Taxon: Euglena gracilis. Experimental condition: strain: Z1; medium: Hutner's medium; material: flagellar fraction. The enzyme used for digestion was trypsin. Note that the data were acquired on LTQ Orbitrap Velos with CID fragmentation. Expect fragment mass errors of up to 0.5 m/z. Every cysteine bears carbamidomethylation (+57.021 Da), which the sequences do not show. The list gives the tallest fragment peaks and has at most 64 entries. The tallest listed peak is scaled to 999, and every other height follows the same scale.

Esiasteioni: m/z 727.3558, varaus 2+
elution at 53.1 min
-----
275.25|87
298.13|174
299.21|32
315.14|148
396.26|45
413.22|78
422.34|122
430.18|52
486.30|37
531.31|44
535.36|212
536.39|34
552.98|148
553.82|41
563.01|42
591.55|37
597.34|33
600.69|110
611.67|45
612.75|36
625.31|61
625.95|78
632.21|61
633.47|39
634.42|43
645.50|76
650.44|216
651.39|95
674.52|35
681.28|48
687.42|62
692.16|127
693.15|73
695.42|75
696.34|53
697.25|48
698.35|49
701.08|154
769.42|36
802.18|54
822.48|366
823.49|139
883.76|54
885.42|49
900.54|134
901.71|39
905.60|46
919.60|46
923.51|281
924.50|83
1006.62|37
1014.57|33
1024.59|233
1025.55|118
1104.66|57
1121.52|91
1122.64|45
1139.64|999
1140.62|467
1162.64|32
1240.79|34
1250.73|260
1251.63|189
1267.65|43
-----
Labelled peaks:
275.25  y3
422.34  y4
535.36  y5
650.44  y6
822.48  y8
923.51  y9
1024.59  y10
1139.64  y11
1267.65  y12
634.42  y12(2+)
315.14  b2
430.18  b3
531.31  b4
633.47  y6-NH3
905.60  y9-H2O
1006.62  y10-H2O
1121.52  y11-H2O
298.13  b2-NH3
413.22  b3-NH3
1014.57  b9-H2O
1162.64  b10-NH3
1250.73  b11 or y12-NH3
536.39  y5 isotope
651.39  y6 isotope
823.49  y8 isotope
924.50  y9 isotope
1025.55  y10 isotope
1140.62  y11 isotope
Ranking: {"WQDTTTADLFAGK": "99%"}
Modifications: none | Elemental formula: C65H96N16O22 | Bonds covered: 9 of 12 | Protein match: Peroxiredoxin (prx4, W8VMP7) | Protein positions: 28-40 | Observed mass: 1452.697 Da | Stretches of unproven order: T6-A7, A11-K13